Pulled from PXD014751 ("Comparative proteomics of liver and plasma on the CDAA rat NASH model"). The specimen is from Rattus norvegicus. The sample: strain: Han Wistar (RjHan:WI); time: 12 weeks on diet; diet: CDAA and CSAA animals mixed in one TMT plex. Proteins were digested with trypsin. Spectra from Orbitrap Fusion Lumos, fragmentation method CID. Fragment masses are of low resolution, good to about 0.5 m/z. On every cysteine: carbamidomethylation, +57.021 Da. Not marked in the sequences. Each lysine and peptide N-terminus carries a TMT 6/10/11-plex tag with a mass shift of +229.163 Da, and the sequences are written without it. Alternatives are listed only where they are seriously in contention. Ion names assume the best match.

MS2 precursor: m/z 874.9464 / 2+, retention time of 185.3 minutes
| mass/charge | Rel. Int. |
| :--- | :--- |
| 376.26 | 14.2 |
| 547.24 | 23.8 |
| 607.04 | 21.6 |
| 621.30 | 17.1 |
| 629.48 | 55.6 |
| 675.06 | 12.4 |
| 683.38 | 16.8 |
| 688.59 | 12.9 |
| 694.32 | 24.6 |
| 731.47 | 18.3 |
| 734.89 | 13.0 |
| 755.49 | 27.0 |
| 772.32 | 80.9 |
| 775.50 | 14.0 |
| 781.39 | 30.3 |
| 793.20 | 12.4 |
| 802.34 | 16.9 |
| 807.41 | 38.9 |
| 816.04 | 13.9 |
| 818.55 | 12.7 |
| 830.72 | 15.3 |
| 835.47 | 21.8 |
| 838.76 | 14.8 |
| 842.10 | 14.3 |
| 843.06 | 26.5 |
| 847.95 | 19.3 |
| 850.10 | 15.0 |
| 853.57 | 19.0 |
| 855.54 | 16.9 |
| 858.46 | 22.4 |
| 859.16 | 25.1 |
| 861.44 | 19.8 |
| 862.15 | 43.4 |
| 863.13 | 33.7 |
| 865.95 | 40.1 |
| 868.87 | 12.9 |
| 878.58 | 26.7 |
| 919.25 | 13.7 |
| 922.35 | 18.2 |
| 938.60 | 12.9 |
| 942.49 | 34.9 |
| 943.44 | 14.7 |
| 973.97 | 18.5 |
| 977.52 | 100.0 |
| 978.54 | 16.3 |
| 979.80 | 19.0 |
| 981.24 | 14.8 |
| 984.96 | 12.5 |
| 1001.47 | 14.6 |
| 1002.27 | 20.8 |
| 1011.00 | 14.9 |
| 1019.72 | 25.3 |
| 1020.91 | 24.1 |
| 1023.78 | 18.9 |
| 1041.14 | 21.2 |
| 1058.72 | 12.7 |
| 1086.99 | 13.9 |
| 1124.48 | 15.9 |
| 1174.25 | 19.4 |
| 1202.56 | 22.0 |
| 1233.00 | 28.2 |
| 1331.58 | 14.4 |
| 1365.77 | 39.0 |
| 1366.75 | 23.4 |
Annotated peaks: 547.24 is b3, 694.32 is b4, 772.32 is y6, 807.41 is b5, 865.95 is precursor-H2O^2+, 878.58 is b6, 942.49 is y8, 943.44 is y8 M+1, 977.52 is b7, 978.54 is b7 M+1, 1202.56 is y10, 1331.58 is y11
Possible identities: {"GMEFLAVPSSYYR": 0.99}
Modifications: only the fixed ones; Monoisotopic mass: 1747.8806 Da; Error: -1.4 ppm; Explained intensity: 30%; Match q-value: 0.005; Measured neutral mass: 1747.878 Da